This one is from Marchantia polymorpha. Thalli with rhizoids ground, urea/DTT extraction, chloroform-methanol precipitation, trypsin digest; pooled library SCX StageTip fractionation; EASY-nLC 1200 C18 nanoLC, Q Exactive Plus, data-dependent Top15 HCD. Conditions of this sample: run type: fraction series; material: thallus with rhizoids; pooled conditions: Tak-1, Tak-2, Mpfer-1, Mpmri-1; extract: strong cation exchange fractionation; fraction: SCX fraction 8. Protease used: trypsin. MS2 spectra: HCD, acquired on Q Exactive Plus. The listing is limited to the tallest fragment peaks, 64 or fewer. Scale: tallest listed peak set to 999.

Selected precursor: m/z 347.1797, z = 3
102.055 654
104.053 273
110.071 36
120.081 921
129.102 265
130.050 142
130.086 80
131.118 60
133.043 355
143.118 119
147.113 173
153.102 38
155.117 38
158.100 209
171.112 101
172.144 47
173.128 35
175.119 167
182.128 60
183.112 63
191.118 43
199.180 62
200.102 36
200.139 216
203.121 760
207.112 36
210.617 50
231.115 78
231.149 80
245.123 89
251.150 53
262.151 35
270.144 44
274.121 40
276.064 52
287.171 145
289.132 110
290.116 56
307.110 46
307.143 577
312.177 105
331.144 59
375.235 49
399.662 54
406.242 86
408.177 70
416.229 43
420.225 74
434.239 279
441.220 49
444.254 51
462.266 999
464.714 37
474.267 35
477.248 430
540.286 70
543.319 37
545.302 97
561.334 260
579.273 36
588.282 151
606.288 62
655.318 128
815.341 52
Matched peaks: 147.113 y1+; 307.143 y2+; 420.225 y3+; 210.617 y3++; 477.248 y4+; 606.288 y5+; 200.139 b2+; 287.171 b3+; 434.239 b4+; 129.102 y1-H2O+; 130.086 y1-NH3+; 289.132 y2-H2O+; 290.116 y2-NH3+; 588.282 y5-H2O+; 182.128 b2-H2O+; 183.112 b2-NH3+; 270.144 b3-NH3+; 416.229 b4-H2O+; 172.144 a2+; 406.242 a4+; 331.144 int GLC[+57.0215]; 102.055 imm(E); 120.081 imm(F); 133.043 imm(C(cam))
Candidate peptides:
#1 KASFEGLC[+57.0215]K (very strong, 99%)
Mods: carbamidomethylation on C8
Elemental formula: C45H74N12O14S
Calculated monoisotopic mass: 1038.5168 Da
Explained intensity: 51%
Cleavages seen: 7 of 8
Protein's organism: Marchantia polymorpha
Further peaks fit a co-eluting peptide: LLC[+57.0215]DVEHR [z=3] - 175.119 y1+; 312.177 y2+; 441.220 y3+; 540.286 y4+; 655.318 y5+; 815.341 y6+